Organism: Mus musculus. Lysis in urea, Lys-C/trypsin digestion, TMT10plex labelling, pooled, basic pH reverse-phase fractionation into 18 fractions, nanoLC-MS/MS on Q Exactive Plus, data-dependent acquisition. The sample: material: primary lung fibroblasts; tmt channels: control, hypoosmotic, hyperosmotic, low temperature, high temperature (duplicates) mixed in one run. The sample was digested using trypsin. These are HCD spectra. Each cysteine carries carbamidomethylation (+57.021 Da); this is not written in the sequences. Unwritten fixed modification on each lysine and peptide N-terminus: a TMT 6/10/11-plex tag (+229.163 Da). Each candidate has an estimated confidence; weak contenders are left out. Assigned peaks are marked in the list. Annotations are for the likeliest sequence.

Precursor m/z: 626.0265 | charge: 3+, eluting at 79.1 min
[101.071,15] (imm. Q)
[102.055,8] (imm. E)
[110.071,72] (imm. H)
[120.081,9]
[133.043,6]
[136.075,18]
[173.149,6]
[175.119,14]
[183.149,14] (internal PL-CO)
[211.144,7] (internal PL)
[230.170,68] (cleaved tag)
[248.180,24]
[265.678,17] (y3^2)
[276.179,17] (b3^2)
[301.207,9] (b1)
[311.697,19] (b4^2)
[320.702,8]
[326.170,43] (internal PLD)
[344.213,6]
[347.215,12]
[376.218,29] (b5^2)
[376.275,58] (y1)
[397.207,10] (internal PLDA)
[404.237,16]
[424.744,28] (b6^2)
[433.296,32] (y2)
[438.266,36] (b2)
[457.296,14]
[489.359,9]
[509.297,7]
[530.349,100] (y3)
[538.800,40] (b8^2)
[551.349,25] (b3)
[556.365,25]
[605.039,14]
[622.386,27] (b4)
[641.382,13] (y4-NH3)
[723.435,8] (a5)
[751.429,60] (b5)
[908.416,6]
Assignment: AHLAEPLDAAQPGK (very strong)
Formula: C78[13C]8H140N20[15N]2O24
Error: -2.3 ppm
Intensity explained: 80%
Bond coverage: 10 of 13
From protein: Cytoplasmic aconitate hydratase (Aco1, P28271)
Location: 6-19
Organism: Mus musculus
Neutral mass: 1875.058 Da
Termini: one end was not made by the enzyme